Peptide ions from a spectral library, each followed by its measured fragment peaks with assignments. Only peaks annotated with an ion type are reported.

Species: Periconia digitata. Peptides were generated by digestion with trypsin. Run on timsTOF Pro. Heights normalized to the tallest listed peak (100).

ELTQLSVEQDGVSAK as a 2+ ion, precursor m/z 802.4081
	1019.496  100 [y10]
	1603.811  80 [precursor]
	1132.575  52 [y11]
	1361.685  43 [y13]
	833.397  39 [y8]
	932.462  26 [y9]
	1343.690  23 [y13-H2O]
	1260.651  23 [y12]
	585.319  22 [b5]
	704.352  17 [y7]
	472.239  14 [b4]
	567.314  14 [b5-H2O]
	454.224  13 [b4-H2O]
	753.408  11 [b7-H2O]
	557.325  8 [a5]
	576.288  7 [y6]
	1001.480  6 [y10-H2O]
	1299.641  6 [b12]
	622.315  5 [y12-NH3++]
	900.457  5 [b8]
	815.390  4 [y8-H2O]
	655.338  3 [b6-NH3]
	1029.522  3 [b9 isotope]
	882.447  3 [b8-H2O]
	461.268  3 [y5]
	305.177  3 [y3]
	1143.533  3 [b10]
	1028.517  3 [b9]
	404.247  2 [y4]
	621.818  2 [y12-H2O++]
	326.168  2 [b3-H2O]
Probability correct: 99%